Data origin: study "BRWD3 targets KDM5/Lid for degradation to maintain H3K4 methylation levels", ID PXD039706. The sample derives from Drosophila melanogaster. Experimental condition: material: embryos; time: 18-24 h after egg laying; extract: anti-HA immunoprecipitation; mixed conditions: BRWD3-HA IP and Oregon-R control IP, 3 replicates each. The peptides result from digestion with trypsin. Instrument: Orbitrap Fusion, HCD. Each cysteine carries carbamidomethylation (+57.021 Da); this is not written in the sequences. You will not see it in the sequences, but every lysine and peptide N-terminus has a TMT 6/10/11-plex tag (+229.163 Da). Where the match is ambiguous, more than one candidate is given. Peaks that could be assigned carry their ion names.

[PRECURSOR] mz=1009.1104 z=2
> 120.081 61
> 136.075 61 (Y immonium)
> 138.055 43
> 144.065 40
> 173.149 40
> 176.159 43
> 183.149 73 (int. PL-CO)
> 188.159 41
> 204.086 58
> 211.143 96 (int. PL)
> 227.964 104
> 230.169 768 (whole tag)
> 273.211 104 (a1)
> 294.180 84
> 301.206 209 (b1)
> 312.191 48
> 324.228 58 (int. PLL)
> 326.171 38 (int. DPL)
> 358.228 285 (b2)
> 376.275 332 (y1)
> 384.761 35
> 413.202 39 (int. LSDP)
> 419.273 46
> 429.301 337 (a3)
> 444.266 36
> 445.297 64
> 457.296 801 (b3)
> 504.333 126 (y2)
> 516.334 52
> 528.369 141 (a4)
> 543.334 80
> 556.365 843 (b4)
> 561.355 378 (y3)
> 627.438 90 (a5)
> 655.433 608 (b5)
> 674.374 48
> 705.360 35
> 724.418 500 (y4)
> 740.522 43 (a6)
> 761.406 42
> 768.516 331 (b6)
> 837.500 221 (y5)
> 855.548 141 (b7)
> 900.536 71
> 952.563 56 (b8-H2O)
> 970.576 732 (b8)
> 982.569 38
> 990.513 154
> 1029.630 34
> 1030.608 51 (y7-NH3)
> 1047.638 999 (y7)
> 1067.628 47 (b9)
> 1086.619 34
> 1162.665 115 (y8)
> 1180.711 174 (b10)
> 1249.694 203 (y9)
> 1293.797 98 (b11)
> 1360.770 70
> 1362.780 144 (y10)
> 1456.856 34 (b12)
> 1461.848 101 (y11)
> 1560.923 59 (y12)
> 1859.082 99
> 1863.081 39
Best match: AGVVVLSDPLLYGQK [almost certain, 99%]
Molecular formula: C88[13C]8H159N19[15N]2O25
Bond coverage: 14 of 14
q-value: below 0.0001
Order not fixed by the main ion series: none